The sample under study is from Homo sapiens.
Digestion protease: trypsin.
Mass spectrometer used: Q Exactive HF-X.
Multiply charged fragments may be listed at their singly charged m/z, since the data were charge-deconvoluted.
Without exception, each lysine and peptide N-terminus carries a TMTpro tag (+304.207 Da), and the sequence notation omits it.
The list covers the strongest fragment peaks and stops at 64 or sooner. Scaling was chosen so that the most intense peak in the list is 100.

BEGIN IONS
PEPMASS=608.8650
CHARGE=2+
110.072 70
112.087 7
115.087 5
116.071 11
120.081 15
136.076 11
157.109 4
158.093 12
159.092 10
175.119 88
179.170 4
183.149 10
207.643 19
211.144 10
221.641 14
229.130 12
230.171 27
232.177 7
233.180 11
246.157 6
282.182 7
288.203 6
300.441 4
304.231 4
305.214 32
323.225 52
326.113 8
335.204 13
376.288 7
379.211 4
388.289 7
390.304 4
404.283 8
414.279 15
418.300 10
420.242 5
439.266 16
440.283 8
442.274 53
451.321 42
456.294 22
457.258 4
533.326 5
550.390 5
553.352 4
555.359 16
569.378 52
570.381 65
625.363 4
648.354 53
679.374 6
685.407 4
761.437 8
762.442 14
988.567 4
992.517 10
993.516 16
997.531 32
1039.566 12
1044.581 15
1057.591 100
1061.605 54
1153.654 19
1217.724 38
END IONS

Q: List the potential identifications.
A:
1. VEDIPLAR, probability 98%

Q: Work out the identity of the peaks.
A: 175.119 [y1] | 648.354 [b3] | 569.378 [y5] | 305.214 [cleaved tag] | 456.294 [y4] | 439.266 [y4-NH3] | 158.093 [y1-NH3] | 229.130 [y2-NH3] | 404.283 [b1] | 761.437 [b4] | 112.087 [Imm-R-NH3] | 376.288 [a1] | 282.182 [int PLA] | 246.157 [y2] | 533.326 [b2] | 157.109 [y1-H2O]

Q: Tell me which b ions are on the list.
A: b1, b2, b3 and b4.